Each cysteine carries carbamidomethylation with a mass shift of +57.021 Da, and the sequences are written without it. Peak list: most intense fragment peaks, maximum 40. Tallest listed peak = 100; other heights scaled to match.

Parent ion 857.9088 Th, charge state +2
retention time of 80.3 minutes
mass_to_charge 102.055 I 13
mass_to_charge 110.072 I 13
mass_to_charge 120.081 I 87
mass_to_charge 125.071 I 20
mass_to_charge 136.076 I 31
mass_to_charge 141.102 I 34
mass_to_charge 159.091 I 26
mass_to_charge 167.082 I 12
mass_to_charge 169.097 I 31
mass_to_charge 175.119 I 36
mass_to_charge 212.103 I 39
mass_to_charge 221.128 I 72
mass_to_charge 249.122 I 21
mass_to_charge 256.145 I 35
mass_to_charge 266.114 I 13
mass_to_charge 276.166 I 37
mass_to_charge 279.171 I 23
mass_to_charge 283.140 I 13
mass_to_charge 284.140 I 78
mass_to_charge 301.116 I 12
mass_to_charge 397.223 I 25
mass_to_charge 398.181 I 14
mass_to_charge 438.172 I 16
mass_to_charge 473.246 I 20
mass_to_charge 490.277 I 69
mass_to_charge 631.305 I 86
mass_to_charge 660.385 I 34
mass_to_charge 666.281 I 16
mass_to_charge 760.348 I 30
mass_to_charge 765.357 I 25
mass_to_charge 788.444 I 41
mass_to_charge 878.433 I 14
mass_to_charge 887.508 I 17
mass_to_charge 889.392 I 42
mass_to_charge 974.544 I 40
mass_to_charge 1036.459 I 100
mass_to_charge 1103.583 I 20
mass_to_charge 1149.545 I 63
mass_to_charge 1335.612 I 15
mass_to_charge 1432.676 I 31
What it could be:
* APNPWLFEEPEETR | secure
PTMs: none; Calculated monoisotopic mass: 1713.7999 Da; Precursor mass error: +1.9 ppm; Intensity explained: 64%; From protein: Syntaxin-8 (STX8, Q9UNK0); Position in protein: 120-133; Taxon: Homo sapiens; Neutral mass: 1713.803 Da
Ions assigned: {"102.055": "E immonium", "120.081": "F immonium", "141.102": "a2", "159.091": "W immonium", "169.097": "b2", "175.119": "y1", "212.103": "internal-PN", "256.145": "internal-PW-CO", "266.114": "b3-NH3", "276.166": "y2", "283.140": "b3", "284.140": "internal-PW", "397.223": "internal-PWL", "398.181": "internal-NPW", "631.305": "y5", "760.348": "y6", "765.357": "y12-NH3^2", "889.392": "y7", "1036.459": "y8", "1149.545": "y9", "1335.612": "y10", "1432.676": "y11"}

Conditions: Source organism: Homo sapiens. Conditions of this sample: material: primary macrophages; treatment: influenza A virus infection (H3N2 Udorn); time: 6 h; extract: phosphopeptide enrichment (iron affinity); method: Q Exactive positive DDA top10 HCD, 110 min gradient. Fragmentation mode: HCD.